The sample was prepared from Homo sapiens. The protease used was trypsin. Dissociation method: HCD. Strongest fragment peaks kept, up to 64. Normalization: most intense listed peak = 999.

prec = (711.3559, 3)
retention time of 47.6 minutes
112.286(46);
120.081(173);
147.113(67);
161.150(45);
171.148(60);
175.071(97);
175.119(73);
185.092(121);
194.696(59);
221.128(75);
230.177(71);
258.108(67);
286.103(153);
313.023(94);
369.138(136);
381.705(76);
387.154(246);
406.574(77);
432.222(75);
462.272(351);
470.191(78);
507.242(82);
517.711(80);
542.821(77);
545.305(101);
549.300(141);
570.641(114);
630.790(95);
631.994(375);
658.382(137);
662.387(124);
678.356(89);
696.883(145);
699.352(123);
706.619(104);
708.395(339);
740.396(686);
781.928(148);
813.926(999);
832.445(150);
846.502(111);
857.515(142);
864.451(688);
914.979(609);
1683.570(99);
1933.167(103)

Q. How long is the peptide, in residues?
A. Number of residues: 19.

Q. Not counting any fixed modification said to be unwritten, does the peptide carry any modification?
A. Yes - oxidation on M10.

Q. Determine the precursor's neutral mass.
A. Taking the proton mass 1.00728 off the m/z and then multiplying by 3 gives 2131.046 Da.

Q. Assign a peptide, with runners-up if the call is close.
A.
1. DSTTTFSSTM(+15.99)SLAKLLQER (99%)

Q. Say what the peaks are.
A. immonium F 120.081, a2 175.071, y1 175.119, internal QE 258.108, b3-H2O 286.103, b4-H2O 387.154, y3 432.222, y4 545.305, y5 658.382, y12(2+) 696.883, y13-CH4SO(2+) 708.395, y13(2+) 740.396, y14-CH4SO(2+) 781.928, y14(2+) 813.926, y7 857.515, y15(2+) 864.451, y16(2+) 914.979